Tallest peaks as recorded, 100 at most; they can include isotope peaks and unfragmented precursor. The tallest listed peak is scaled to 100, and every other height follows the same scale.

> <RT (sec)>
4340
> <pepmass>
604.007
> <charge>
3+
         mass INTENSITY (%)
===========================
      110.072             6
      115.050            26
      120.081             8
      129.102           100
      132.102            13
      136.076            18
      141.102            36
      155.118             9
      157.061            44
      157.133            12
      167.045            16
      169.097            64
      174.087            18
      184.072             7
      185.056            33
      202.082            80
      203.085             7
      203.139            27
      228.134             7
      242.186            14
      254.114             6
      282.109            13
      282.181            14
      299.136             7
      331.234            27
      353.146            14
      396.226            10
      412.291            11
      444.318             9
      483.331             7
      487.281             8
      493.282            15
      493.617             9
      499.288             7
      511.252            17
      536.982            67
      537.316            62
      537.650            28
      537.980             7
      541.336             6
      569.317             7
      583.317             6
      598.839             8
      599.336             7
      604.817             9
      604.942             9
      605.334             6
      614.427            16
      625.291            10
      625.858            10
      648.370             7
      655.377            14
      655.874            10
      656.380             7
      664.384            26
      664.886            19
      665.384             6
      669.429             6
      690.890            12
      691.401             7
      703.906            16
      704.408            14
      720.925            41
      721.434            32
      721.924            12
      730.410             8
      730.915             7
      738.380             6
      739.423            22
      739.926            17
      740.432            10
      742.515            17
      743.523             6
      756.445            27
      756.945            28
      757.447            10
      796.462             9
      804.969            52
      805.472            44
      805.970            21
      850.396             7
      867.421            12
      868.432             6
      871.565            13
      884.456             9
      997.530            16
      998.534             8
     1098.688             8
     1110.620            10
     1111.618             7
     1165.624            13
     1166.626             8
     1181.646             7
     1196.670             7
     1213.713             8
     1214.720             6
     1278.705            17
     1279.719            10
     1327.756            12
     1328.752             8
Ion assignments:
132.102 → y1
203.139 → y2
331.234 → y3
444.318 → y4
614.427 → y6
742.515 → y7
871.565 → y8
1098.688 → y10
1213.713 → y11
1327.756 → y12
664.384 → y12(2+)
720.925 → y13(2+)
756.445 → y14(2+)
804.969 → y15(2+)
536.982 → y15(3+)
202.082 → b2
299.136 → b3
541.336 → y10-NH3(2+)
655.377 → y12-H2O(2+)
796.462 → y15-NH3(2+)
184.072 → b2-H2O
185.056 → b2-NH3
282.109 → b3-NH3
353.146 → b4-NH3
174.087 → a2
282.181 → int PAL
396.226 → int NPAL
412.291 → int KGLL
511.252 → int PALND
625.291 → int PALNDN
203.085 → b2 isotope
537.316 → y15(3+) isotope
537.650 → y15(3+) 2nd isotope
537.980 → y15(3+) 3rd isotope
655.874 → y12-H2O(2+) isotope
656.380 → y12-H2O(2+) 2nd isotope
664.886 → y12(2+) isotope
665.384 → y12(2+) 2nd isotope
743.523 → y7 isotope
756.945 → y14(2+) isotope
757.447 → y14(2+) 2nd isotope
805.472 → y15(2+) isotope
805.970 → y15(2+) 2nd isotope
1214.720 → y11 isotope
1328.752 → y12 isotope
Putative IDs:
#1 SNPALNDNLEKGLLKAL | 0.99
PTMs: none
Molecular formula: C79H136N22O26
Calculated monoisotopic mass: 1808.9996 Da
Bond coverage: 13 of 16
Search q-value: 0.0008
From protein: Chloride intracellular channel protein 1 (CLIC1, O00299)
Residues: 121-137

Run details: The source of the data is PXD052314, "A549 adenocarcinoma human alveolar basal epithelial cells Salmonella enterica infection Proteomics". Species in the dataset: Escherichia coli and Homo sapiens. Experimental condition: strain: A549; material: cells. The experiment did not involve protease digestion of the sample. Instrument = Orbitrap Exploris 480; fragmentation = HCD.